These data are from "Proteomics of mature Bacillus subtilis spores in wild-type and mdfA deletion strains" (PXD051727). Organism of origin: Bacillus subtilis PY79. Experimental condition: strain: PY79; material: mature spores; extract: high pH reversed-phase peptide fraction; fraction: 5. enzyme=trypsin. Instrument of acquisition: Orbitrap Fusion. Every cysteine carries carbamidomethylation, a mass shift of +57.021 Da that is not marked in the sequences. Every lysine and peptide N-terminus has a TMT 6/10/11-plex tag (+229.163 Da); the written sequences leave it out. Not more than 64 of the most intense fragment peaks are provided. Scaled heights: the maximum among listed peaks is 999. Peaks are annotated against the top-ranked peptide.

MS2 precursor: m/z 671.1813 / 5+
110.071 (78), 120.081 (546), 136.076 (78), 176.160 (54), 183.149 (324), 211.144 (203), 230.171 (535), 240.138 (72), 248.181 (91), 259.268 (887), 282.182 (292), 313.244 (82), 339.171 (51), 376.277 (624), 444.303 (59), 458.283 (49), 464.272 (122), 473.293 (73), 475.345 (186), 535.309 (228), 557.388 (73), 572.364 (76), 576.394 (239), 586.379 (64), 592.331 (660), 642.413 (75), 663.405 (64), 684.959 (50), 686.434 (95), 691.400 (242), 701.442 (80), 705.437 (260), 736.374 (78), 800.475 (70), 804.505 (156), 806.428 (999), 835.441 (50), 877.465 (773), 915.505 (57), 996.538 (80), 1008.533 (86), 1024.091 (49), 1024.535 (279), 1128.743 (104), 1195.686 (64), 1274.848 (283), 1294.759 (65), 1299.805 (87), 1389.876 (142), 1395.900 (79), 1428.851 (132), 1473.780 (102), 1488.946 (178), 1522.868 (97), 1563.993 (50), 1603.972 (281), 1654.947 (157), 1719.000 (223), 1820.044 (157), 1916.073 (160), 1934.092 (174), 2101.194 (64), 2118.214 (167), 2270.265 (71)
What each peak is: y1 +K (376.28), y2 +V (475.35), y3 +T (576.39), y4 +E (705.44), y5 +V (804.51), y7 +KI (1274.85), y8 +D (1389.88), y9 +V (1488.95), y10 +D (1603.97), y11 +N(deam) (1719.00), y12 +T (1820.04), y13 +N (1934.09), y14 2+ +L (1024.09), y15 +A (2118.21), b2 +SF (464.27), b3 +A (535.31), b4 +G (592.33), b5 +V (691.40), b6 +D (806.43), b7 +A (877.47), b8 +F (1024.54), y8-H2O 2+ (686.43), y13-H2O (1916.07), y15-NH3 (2101.19), a5 (663.41), a8 (996.54), internal-PI-CO (183.15), internal-PI (211.14), internal-PIA (282.18), internal-DK (473.29), internal-VDK (572.36), internal-DKI (586.38), F immonium (120.08), intact tag (230.17)
Call: SFAGVDAFPIALNTN(deam)DVDKIVETVK
Conf.: medium
Other contenders: SFAGVDAFPIALN(deam)TNDVDKIVETVK (very low)
Positional isomers that this scan does not fully resolve.
Protein match: Bifunctional malic/malolactic enzyme (ytsJ, O34962); Taxon: Bacillus subtilis